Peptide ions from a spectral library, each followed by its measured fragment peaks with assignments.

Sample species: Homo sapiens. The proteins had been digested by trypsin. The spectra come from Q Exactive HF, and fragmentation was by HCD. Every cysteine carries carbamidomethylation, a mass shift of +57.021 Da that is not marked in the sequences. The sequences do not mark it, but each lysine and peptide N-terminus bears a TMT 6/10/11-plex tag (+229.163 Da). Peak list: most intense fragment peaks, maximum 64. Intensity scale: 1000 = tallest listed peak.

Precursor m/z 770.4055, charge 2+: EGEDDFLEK
	mass=110.072;height=49
	mass=120.081;height=119 = F immonium
	mass=120.095;height=60
	mass=122.085;height=49
	mass=136.076;height=28
	mass=167.104;height=82
	mass=173.150;height=48
	mass=175.119;height=75
	mass=185.127;height=479
	mass=186.112;height=32
	mass=186.153;height=52
	mass=217.133;height=185
	mass=230.170;height=437 = tag ion
	mass=230.176;height=134
	mass=232.145;height=36
	mass=233.129;height=51
	mass=245.128;height=178
	mass=250.156;height=42
	mass=260.112;height=28
	mass=262.155;height=65
	mass=276.134;height=81
	mass=277.151;height=99
	mass=278.135;height=80
	mass=284.196;height=55
	mass=295.162;height=257
	mass=311.160;height=99
	mass=313.186;height=67
	mass=331.217;height=72 = a1
	mass=359.212;height=86 = b1
	mass=373.187;height=232
	mass=376.275;height=184 = y1
	mass=384.296;height=35
	mass=391.210;height=40
	mass=416.237;height=33 = b2
	mass=425.204;height=48
	mass=442.230;height=83
	mass=494.277;height=63
	mass=505.318;height=77 = y2
	mass=517.282;height=32 = a3
	mass=521.257;height=30
	mass=522.257;height=71
	mass=529.320;height=32
	mass=539.283;height=451
	mass=545.277;height=55 = b3
	mass=557.307;height=262
	mass=600.358;height=55
	mass=618.402;height=42 = y3
	mass=652.366;height=80
	mass=660.304;height=136 = b4
	mass=670.391;height=1000
	mass=678.336;height=53
	mass=765.471;height=85 = y4
	mass=775.331;height=233 = b5
	mass=863.413;height=48
	mass=880.497;height=50 = y5
	mass=894.404;height=34 = a6
	mass=922.399;height=94 = b6
	mass=981.443;height=41
	mass=1035.483;height=43 = b7
	mass=1164.526;height=39 = b8
	mass=1181.594;height=36 = y8
	mass=1367.656;height=30
	mass=1382.600;height=44
	mass=1385.676;height=132
Estimated confidence: very strong, 99%